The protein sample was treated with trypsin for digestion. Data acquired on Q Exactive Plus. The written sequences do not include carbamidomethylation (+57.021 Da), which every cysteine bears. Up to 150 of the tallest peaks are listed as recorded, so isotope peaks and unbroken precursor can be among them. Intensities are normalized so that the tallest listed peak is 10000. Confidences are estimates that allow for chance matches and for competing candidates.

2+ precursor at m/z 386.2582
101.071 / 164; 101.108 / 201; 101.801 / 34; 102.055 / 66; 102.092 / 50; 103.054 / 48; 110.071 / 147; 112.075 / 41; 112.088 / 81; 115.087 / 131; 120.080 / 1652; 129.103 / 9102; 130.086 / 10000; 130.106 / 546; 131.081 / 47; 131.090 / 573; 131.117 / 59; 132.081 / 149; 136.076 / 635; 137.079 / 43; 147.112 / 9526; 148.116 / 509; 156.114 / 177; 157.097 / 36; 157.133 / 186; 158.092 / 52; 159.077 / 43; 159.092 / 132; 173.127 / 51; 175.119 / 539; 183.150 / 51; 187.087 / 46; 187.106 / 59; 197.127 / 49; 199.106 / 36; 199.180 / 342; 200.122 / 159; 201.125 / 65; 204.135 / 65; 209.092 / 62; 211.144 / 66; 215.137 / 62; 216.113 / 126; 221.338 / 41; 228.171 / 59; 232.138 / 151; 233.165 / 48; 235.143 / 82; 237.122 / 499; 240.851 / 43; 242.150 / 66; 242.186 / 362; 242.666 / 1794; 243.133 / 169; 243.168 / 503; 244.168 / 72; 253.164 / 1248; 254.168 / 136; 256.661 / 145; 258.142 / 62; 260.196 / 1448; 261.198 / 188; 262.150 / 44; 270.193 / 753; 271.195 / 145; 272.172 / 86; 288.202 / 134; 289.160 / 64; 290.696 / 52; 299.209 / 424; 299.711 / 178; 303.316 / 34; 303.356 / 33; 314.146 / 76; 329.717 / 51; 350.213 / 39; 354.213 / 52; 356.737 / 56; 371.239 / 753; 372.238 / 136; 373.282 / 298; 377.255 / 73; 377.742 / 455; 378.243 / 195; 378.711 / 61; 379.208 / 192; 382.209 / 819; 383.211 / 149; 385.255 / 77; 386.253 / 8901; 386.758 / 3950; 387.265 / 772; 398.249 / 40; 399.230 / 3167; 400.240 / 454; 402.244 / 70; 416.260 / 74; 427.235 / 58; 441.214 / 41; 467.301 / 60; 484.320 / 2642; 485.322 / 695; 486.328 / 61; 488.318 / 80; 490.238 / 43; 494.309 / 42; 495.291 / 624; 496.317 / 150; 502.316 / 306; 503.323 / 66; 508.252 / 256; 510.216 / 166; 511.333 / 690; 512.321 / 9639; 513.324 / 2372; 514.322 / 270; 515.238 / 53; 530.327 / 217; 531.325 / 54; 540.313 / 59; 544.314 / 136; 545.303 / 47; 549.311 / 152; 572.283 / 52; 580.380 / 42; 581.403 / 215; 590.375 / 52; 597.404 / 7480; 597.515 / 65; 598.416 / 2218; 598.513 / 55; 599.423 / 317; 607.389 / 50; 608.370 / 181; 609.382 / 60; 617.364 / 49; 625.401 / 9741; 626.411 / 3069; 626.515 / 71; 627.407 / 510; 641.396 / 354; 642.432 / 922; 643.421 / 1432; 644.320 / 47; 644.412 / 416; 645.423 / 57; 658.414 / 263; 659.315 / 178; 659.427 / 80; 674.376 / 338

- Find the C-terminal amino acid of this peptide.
  K = lysine.

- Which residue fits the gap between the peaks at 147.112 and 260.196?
  The difference is 113.084, which corresponds to leucine or isoleucine (L/I), residue mass 113.084.

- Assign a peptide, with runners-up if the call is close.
  KLGNVIK (probable, 85%)

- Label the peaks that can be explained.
  y1-NH3 at 130.086; b6 at 625.401; b5 at 512.321; y1 at 147.112; y1-H2O at 129.103; a6 at 597.404; a5 at 484.320; b5 M+1 at 513.324; y2 at 260.196; y6 at 643.421; a5 M+1 at 485.322; b5-NH3 at 495.291; y1-NH3 M+1 at 131.090; y1-H2O M+1 at 130.106; y1 M+1 at 148.116; prec-NH3++ at 377.742; b3 at 299.209; b2 at 242.186; y5 at 530.327; a1 at 101.108; prec-NH3++ M+1 at 378.243; y2 M+1 at 261.198; b6-NH3 at 608.370; b5++ at 256.661; prec-H2O++ at 377.255; a5 M+2 at 486.328; b6-H2O at 607.389; b5-H2O at 494.309

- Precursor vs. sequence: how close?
  The m/z calculates to 386.2580, so the error is +0.5 ppm.

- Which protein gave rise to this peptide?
  Probable nucleolar protein 5-2 (NOP5-2, Q9MAB3), residues 92 to 98.